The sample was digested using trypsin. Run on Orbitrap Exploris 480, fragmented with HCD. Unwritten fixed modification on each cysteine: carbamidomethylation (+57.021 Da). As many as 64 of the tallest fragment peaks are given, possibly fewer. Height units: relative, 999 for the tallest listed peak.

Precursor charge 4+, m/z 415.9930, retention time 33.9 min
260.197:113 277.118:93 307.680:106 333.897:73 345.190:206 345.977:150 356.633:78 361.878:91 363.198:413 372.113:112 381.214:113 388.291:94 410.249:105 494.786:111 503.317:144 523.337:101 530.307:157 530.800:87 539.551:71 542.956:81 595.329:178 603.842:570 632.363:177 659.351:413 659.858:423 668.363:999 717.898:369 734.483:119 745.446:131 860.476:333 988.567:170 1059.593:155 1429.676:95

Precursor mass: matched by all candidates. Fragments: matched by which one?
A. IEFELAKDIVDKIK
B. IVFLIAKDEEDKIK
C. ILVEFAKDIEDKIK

The answer is C, ILVEFAKDIEDKIK.

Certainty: 0.99
Marked peaks: y2 = 260.20, internal EF = 277.12, y5-H2O++ = 307.68, y3 = 388.29, y8++ = 494.79, y4 = 503.32, y9++ = 530.31, y10-NH3++ = 595.33, y10++ = 603.84, y5 = 632.36, y11-H2O++ = 659.35, y11-NH3++ = 659.86, y11++ = 668.36, y12++ = 717.90, y6 = 745.45, y7 = 860.48, y8 = 988.57, y9 = 1059.59